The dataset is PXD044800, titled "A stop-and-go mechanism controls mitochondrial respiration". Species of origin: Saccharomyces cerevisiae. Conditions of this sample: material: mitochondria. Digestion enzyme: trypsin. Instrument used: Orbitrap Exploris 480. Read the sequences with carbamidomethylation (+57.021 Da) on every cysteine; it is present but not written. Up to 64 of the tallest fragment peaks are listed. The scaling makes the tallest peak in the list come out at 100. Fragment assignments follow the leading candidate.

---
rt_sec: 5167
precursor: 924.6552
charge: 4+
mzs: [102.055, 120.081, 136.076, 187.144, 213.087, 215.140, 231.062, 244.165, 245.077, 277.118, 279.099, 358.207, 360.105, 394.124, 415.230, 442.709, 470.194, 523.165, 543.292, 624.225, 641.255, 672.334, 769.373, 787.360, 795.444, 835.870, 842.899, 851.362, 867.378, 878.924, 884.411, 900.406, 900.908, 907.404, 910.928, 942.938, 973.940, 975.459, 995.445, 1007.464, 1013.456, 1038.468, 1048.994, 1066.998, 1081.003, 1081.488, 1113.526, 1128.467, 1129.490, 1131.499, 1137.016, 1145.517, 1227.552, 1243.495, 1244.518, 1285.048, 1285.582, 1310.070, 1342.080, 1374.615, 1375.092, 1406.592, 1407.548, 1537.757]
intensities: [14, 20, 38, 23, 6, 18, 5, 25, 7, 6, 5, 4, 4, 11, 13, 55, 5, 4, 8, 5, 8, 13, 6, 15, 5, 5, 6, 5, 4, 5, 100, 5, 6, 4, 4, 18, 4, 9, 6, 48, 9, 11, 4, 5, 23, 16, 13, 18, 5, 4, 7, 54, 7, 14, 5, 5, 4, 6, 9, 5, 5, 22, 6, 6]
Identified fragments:
imm(E)	102.055
imm(F)	120.081
imm(Y)	136.076
a2	187.144
int(PD)	213.087
b2	215.140
int(DD)	231.062
y2	244.165
int(DE)	245.077
int(EF)	277.118
int(YD)	279.099
y3	358.207
int(DDE)	360.105
int(YDD)	394.124
y4	415.230
y8^2	442.709
int(EYDD)	523.165
y5	543.292
int(PDEQGN)	641.255
y6	672.334
b14^2	769.373
y7	787.360
b8	795.444
b15^2	842.899
y8-NH3	867.378
y8	884.411
b17^2	942.938
y9-H2O	995.445
b18^2	1007.464
y9	1013.456
b19^2	1081.003
y10	1128.467
b20-NH3^2	1137.016
b20^2	1145.517
y11	1243.495
b23^2	1342.080
y12	1406.592
b14	1537.757
Sequence: TLVGVSHTNEEVRN[Deamidated]M[Oxidation]AEEFEYDDEPDEQGNPK
Reliability: 65%
Next best: TLVGVSHTN[Deamidated]EEVRNM[Oxidation]AEEFEYDDEPDEQGNPK [30%]
Too few site-determining ions to place the modification firmly.
Protein's organism: Saccharomyces cerevisiae
Observed mass: 3694.592 Da